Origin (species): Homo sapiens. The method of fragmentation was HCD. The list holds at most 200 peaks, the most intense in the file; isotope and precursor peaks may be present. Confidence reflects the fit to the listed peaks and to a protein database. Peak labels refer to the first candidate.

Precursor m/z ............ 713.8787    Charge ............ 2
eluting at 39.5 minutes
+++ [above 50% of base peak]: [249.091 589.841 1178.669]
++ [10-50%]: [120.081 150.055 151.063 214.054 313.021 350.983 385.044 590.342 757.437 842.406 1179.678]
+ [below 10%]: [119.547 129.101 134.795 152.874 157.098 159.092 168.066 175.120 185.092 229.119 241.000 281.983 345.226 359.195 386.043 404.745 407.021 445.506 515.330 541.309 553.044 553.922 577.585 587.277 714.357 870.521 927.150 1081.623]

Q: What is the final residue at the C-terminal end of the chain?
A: Arginine, written R.

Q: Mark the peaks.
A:
175.120  y1
345.226  y3
515.330  y5
757.437  y8
870.521  y9
1081.623  y11
541.309  y11^2+
1178.669  y12
589.841  y12^2+
249.091  b2
185.092  b2-64
590.342  y12^2+ isotope
1179.678  y12 isotope

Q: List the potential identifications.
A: TM[Oxidation]PPNLGNAGLLGR (near certain, 99%)

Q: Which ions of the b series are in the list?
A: b2.

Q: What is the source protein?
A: SH3KBP1-binding protein 1 (SHKBP1, Q8TBC3), residues 163 to 176.

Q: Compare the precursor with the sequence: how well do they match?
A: Calc. m/z 713.8772, error +2.1 ppm.

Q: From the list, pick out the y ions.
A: y1, y3, y5, y8, y9, y11 and y12.